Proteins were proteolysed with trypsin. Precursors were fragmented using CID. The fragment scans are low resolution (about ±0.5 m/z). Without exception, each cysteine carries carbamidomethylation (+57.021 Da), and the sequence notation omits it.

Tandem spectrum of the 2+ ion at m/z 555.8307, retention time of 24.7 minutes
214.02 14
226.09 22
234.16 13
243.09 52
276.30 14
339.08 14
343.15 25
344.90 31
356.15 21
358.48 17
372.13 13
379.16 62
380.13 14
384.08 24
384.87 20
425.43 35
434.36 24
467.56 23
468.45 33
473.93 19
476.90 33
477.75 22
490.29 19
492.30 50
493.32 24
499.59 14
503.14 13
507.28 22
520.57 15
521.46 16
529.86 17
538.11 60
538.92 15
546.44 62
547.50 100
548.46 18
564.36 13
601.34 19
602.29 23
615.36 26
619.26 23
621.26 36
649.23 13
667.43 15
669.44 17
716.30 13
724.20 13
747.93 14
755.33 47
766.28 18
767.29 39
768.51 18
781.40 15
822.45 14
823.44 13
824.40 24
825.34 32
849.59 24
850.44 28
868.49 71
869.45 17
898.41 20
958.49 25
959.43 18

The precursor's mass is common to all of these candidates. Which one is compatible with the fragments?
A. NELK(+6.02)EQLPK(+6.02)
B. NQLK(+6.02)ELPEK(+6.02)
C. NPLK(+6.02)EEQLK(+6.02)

B (NQLK(+6.02)ELPEK(+6.02)). How many b and y ions does each candidate match? 3 for A, 11 for B and 1 for C.

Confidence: 99%
Interpreted peaks:
ion	m/z
b2-NH3	226.09
b2	243.09
b3-NH3	339.08
b3	356.15
y3	379.16
y3 13C	380.13
b4	490.29
y4	492.30
parent-H2O²⁺	546.44
b5-H2O	601.34
b5-NH3	602.29
b5	619.26
y5	621.26
y6	755.33
y7	868.49
y7 13C	869.45
b8	958.49
b8 13C	959.43